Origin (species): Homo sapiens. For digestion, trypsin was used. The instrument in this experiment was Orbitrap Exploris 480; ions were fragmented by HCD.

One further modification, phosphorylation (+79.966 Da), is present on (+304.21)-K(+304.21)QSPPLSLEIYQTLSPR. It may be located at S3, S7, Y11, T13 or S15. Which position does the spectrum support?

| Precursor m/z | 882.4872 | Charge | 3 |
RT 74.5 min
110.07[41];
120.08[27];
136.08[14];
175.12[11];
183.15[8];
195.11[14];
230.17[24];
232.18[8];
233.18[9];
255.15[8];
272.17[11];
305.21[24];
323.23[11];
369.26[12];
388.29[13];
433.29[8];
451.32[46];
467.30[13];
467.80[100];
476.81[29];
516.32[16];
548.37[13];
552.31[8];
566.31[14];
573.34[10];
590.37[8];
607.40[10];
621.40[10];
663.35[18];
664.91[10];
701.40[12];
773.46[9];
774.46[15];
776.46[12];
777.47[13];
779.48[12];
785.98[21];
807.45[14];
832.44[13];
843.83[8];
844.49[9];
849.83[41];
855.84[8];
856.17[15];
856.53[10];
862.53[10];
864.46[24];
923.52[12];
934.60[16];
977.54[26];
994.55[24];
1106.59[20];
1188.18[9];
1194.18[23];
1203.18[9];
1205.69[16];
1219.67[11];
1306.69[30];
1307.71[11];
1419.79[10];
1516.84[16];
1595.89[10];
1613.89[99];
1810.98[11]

Ion evidence (y_11+ at 1306.69, y_13+ at 1516.84 and y_14+ at 1613.89) fits S3, not S7. Checked against y_8+ at 977.54, y_11+ at 1306.69 and y_14+ at 1613.89: S3 fits, no fit for Y11. Putting the modification on S3 matches y_8+ at 977.54, y_11+ at 1306.69 and y_14+ at 1613.89; putting it on T13 does not. Site = S3; peptide = (+304.21)-K(+304.21)QS(+79.97)PPLSLEIYQTLSPR.

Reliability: almost certain, 99%
Identified fragments: 175.12 y_1+; 272.17 y_2+; 573.34 y_5+; 701.40 y_6+; 864.46 y_7+; 977.54 y_8+; 1106.59 y_9+; 1219.67 y_10+; 1306.69 y_11+; 1419.79 y_12+; 1516.84 y_13+; 1613.89 y_14+; 807.45 y_14++; 369.26 b_1++; 433.29 b_2++; 255.15 y_2-NH3+; 1595.89 y_14-H2O+; 1810.98 y_16-H3PO4+; 934.60 b_3-H3PO4+; 467.80 b_3-H3PO4++; 621.40 b_6-H3PO4++; 664.91 b_7-H3PO4++; 785.98 b_9-H3PO4++; 849.83 precursor-H3PO4+++; 195.11 int(PP); 136.08 immonium Y; 305.21 intact tag